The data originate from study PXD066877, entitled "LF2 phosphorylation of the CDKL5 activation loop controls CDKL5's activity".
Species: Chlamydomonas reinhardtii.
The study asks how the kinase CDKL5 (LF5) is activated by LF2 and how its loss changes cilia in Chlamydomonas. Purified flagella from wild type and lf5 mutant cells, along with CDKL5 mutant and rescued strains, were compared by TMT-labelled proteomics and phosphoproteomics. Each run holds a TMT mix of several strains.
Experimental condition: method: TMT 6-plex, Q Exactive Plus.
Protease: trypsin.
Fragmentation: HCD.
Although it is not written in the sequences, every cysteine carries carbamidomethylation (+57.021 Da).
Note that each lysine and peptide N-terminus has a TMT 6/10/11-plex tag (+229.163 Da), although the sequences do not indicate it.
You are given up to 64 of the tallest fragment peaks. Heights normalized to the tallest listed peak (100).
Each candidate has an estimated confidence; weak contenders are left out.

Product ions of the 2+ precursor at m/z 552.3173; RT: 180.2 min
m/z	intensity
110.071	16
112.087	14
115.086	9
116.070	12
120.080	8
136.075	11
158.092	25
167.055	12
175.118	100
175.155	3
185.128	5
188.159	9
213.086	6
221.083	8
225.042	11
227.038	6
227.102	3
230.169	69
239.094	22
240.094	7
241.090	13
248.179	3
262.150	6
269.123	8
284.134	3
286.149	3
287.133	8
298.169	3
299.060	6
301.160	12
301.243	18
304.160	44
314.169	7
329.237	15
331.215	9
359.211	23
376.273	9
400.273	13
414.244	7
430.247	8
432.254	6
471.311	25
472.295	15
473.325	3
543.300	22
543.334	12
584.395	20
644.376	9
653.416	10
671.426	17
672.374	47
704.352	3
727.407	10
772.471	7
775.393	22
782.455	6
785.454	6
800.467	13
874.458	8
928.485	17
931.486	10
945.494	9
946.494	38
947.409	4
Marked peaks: y1+ +R at 175.118; y2+ +E at 304.160; y6+ at 704.352; y7+ +A at 775.393; b1+ +V at 329.237; b2+ +A at 400.273; b3+ +A at 471.311; b4+ +L at 584.395; b5+ +S at 671.426; b6+ +E at 800.467; y1-NH3+ at 158.092; y2-H2O+ at 286.149; y2-NH3+ at 287.133; b5-H2O+ at 653.416; b6-H2O+ at 782.455; a1+ at 301.243; a6+ at 772.471; imm R-NH3 at 112.087; whole tag at 230.169
ID: VAALSEER
Confidence in the match: 99%
Chemical formula: C44[13C]4H83N12[15N]O16
Precursor mass error: +1.4 ppm
Bond coverage: 7 of 7
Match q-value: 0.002
Protein: Intraflagellar transport particle protein IFT20 (IFT20, Q8LLV9)
Location: 76-83
Protein's organism: Chlamydomonas reinhardtii
Observed mass: 1102.620 Da
Order not shown by the fragments: none